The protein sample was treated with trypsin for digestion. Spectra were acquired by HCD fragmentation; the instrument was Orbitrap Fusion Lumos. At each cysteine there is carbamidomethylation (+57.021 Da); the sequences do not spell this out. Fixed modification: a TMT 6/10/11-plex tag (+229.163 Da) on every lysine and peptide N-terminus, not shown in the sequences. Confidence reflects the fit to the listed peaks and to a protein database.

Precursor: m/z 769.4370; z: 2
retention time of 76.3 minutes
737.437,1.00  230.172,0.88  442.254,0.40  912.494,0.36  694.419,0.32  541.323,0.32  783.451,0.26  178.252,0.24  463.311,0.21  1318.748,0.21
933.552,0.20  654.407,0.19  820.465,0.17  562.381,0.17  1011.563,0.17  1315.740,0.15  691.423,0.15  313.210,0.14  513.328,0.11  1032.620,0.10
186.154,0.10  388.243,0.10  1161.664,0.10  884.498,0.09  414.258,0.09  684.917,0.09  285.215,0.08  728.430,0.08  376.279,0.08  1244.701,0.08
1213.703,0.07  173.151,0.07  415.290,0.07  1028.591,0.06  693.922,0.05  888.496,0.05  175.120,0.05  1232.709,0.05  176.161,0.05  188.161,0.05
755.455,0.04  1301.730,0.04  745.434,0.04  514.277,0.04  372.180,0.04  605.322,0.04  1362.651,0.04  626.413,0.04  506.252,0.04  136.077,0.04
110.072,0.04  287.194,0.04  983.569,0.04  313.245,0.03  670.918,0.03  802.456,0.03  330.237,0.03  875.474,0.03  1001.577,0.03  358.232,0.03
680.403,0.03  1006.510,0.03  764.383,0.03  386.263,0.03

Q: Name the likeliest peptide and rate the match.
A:
1) M[+15.9949]EVIEEVKS (confidence 99%)

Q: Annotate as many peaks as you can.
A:
| m/z | ion |
|---|---|
| 463.311 | y2 +KS |
| 562.381 | y3 +V |
| 691.423 | y4 +E |
| 820.465 | y5 +E |
| 933.552 | y6 +I |
| 1032.620 | y7 +V |
| 1161.664 | y8 +E |
| 506.252 | b2 +M[+15.9949]E |
| 605.322 | b3 +V |
| 802.456 | y5-H2O |
| 442.254 | b2-CH4SO |
| 541.323 | b3-CH4SO |
| 654.407 | b4-CH4SO |
| 783.451 | b5-CH4SO |
| 912.494 | b6-CH4SO |
| 1011.563 | b7-CH4SO |
| 737.437 | p-CH4SO^2 |
| 230.172 | tag ion |